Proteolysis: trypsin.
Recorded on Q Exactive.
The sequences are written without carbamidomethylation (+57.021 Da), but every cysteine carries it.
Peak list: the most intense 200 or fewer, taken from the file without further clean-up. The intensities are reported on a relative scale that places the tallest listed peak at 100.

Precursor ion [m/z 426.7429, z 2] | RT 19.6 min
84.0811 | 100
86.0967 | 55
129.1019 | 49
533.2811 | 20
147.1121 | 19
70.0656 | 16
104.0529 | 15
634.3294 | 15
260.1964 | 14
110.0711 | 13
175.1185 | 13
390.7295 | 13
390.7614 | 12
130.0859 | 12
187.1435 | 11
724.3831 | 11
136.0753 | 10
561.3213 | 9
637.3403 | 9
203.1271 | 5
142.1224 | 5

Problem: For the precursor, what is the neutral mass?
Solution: That works out to 851.471 Da: (m/z − 1.00728) × 2.

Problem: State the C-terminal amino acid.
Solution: Lysine, symbol K.

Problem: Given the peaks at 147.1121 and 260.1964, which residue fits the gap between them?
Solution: Peak-to-peak difference 113.0843; matches leucine or isoleucine (L/I), residue mass 113.0841.

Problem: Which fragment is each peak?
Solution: 84.08 is Imm-K-NH3, 86.10 is Imm-L/I, 129.10 is y1-H2O, 130.09 is y1-NH3, 136.08 is Imm-Y, 147.11 is y1, 260.20 is y2, 561.32 is y5, 724.38 is y6

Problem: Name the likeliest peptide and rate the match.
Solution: KYATELK - 0.98